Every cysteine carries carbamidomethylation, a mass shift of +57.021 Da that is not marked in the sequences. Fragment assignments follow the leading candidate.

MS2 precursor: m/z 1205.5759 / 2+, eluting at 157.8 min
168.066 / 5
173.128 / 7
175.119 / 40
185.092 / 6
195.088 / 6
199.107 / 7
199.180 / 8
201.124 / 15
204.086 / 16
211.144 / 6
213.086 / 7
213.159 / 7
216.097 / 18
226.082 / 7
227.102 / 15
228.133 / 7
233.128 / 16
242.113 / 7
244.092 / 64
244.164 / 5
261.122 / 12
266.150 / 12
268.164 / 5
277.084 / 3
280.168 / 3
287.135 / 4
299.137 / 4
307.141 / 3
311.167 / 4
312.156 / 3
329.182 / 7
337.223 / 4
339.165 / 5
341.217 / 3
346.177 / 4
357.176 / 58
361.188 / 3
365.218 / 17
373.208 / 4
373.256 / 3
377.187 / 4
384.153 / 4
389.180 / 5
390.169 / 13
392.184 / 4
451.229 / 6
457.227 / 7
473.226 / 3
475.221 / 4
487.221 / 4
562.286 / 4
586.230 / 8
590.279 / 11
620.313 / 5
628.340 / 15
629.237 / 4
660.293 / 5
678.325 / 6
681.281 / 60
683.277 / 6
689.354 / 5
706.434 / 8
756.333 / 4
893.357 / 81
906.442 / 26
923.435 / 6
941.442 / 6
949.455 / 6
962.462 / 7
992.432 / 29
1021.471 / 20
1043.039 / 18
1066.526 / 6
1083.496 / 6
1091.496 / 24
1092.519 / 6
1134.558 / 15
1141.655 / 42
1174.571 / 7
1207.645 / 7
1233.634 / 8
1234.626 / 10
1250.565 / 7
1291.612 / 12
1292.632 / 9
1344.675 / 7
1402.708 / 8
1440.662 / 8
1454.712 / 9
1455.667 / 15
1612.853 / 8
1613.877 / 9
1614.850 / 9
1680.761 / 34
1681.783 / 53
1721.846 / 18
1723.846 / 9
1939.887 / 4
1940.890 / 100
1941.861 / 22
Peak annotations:
int SL-CO: 173.128
y1: 175.119
int PD-CO: 185.092
int PE-CO: 199.107
int SL: 201.124
int LP: 211.144
int PD: 213.086
int LV: 213.159
a2: 216.097
b2-H2O: 226.082
int PE: 227.102
int PY-CO: 233.128
b2: 244.092
int PY: 261.122
int VPD: 312.156
a3: 329.182
b3-H2O: 339.165
b3: 357.176
int PYPE: 487.221
int PEYSL: 590.279
y5: 681.281
int PEYSLV: 689.354
y7: 893.357
y8: 992.432
y9: 1091.496
y11: 1291.612
b14: 1614.850
y14: 1680.761
y16: 1940.890
Rank 1: NEILPYPEYSLVVPDSCCVR 0.99
Precursor error: +1.2 ppm
Intensity explained: 51%
Protein match: Tetraspanin (A0A3Q0KCI4)
Protein positions: 200-219
Organism: Schistosoma mansoni
Neutral mass: 2409.137 Da
Stretches of unproven order: N1-E2, P5-Y6, P7-Y9, S10-L11, S16-V19

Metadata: Species: Schistosoma mansoni. Recorded for this sample: material: male posterior third (back end); time: adult, 45 days after mouse infection; sex: male. The proteins had been digested by trypsin.